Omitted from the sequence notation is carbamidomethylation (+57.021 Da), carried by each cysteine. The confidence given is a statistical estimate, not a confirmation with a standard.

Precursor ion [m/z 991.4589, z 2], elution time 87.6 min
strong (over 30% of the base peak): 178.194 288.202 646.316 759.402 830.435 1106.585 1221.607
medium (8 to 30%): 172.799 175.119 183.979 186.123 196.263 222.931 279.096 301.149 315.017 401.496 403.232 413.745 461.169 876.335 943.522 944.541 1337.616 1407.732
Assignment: (-17.03)-QDAYDGKDYIALNEDLR (99%)
Molecular formula: C86H128N22O32; Calculated mass: 1980.9065 Da; Intensity explained: 74%; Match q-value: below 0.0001; Protein match: HLA class I histocompatibility antigen, A alpha chain (HLA-A, P04439); Protein's organism: Homo sapiens; Measured neutral mass: 1980.903 Da
Matched peaks: y2 288.202, y7 830.435, y10 1221.607, y6 759.402, y9 1106.585, y5 646.316, y8 943.522, b8 876.335, internal DGK 301.149, internal YD 279.096, b4 461.169, y3 403.232, y1 175.119, internal GK 186.123

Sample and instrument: The sample was sourced from Homo sapiens. Sample conditions: material: retinal pigment epithelium, organelle-enriched fraction; clinical group: early AMD (Minnesota Grading System stage 2). The enzyme used for digestion was trypsin. Note that the instrument was Orbitrap Fusion Lumos.